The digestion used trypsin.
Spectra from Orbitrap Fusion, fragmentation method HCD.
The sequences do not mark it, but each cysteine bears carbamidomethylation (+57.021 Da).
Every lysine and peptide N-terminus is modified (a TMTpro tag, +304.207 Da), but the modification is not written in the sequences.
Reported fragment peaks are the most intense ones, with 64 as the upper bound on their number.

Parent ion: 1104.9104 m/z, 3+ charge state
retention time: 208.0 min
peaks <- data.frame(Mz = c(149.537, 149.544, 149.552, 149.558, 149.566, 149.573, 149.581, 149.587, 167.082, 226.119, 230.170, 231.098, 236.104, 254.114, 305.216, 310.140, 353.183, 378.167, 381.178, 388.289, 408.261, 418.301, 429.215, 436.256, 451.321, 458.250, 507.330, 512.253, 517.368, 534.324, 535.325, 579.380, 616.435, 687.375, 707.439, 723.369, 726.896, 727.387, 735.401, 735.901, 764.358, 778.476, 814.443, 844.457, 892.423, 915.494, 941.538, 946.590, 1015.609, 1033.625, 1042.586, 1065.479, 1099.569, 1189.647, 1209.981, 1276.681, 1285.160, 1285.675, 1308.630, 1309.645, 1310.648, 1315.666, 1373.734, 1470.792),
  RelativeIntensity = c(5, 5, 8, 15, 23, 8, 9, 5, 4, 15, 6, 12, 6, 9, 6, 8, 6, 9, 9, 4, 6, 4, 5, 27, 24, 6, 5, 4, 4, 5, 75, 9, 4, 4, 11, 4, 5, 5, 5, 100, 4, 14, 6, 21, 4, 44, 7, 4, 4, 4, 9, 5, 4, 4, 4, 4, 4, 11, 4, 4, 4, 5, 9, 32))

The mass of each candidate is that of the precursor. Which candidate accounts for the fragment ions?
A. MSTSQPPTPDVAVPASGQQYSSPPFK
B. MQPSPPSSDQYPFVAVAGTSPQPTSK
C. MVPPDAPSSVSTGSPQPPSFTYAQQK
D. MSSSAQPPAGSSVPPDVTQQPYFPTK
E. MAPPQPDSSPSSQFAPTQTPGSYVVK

Select C (MVPPDAPSSVSTGSPQPPSFTYAQQK).

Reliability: 0.99
Interpreted peaks: int. PQ (226.119) | tag ion (305.216) | int. PPD (310.140) | int. PPDA (381.178) | a1 (408.261) | int. PPSF (429.215) | b1 (436.256) | y1 (451.321) | a2 (507.330) | b2 (535.325) | y2 (579.380) | y9²⁺ (687.375) | y3 (707.439) | y10-H2O²⁺ (726.896) | y10-NH3²⁺ (727.387) | y10²⁺ (735.901) | y4 (778.476) | b5 (844.457) | b6 (915.494) | y5 (941.538) | y6 (1042.586) | b8 (1099.569) | y7 (1189.647) | y8 (1276.681) | b10 (1285.675) | y9 (1373.734) | y10 (1470.792)